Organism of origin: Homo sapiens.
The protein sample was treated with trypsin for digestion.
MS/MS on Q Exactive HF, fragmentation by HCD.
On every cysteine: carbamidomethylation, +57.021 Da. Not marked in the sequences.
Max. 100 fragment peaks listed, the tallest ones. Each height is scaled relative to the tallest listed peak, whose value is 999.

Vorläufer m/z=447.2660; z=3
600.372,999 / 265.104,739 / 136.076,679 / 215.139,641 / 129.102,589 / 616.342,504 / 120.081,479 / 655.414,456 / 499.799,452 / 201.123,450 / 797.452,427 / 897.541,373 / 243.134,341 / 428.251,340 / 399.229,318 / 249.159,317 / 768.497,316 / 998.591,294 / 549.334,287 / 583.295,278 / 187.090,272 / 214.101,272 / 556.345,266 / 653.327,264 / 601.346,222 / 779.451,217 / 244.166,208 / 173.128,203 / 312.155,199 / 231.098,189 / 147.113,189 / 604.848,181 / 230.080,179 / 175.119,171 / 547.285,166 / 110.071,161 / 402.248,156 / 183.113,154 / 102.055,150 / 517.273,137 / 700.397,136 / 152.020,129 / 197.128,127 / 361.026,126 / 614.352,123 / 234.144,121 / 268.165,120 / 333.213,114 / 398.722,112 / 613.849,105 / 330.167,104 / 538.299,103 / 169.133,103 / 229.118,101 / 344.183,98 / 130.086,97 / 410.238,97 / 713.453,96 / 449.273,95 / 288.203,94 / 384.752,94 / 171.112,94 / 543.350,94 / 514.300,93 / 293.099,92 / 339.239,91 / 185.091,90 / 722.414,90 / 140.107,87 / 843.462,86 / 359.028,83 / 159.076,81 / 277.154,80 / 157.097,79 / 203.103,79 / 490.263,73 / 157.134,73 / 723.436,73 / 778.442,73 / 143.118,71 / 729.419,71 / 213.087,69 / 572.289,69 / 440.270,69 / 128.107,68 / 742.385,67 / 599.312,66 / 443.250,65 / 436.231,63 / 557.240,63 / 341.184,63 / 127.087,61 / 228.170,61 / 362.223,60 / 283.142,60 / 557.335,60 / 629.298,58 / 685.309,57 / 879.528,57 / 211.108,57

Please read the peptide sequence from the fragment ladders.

The precursor sits at m/z 447.2660 with charge 3+, so the neutral mass is 1338.776 Da.

The y ions, taken from the C-terminus, build up from water plus a proton (19.018):
y1 147.113: +128.095 = K
y2 244.166: +97.053 = P
y4 428.251: +184.085 = a mass that would fit P + S
y5 556.345: +128.094 = K
y6 655.414: +99.069 = V
y7 768.497: +113.083 = L/I
y8 897.541: +129.044 = E
y9 998.591: +101.050 = T
Whole peptide (MH+) minus the last y ion: 341.19 = residues not identified by this step

Start at 1.007 (a proton) and follow the b series from the N-terminus:
b2 243.134: +242.127 = a mass that would fit E + L/I, or K + N
b4 443.250: +200.116 = a mass that would fit L/I + S, or T + V
b5 572.289: +129.039 = E

Given the precursor mass, the b ion at 243.134 and the y ion at 998.591 break bonds that are 99.07 apart: V

Combined: {242.127}VTELVK{184.085}PK. These steps give only the mass of each gap. Leu and Ile weigh the same, so both are written L.

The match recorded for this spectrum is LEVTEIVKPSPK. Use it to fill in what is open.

The gap of 242.127 is LE, calculated 242.127.
The gap of 184.085 is PS, calculated 184.085.
Whole peptide: calculated 1338.776 Da, measured 1338.776.

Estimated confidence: 99%
Ions assigned: 102.055 is immonium E | 129.102 is y1-H2O | 130.086 is y1-NH3 | 147.113 is y1 | 157.097 is y3-H2O++ | 215.139 is a2 | 243.134 is b2 | 244.166 is y2 | 312.155 is int(EVT-H2O) | 330.167 is int(EVT) | 344.183 is int(TEI) | 384.752 is y7++ | 410.238 is y4-H2O | 428.251 is y4 | 440.270 is y8-H2O++ | 443.250 is b4 | 449.273 is y8++ | 499.799 is y9++ | 549.334 is y10++ | 556.345 is y5 | 572.289 is b5 | 604.848 is y11-H2O++ | 613.849 is y11++ | 614.352 is y11++ M+1 | 655.414 is y6 | 768.497 is y7 | 879.528 is y8-H2O | 897.541 is y8 | 998.591 is y9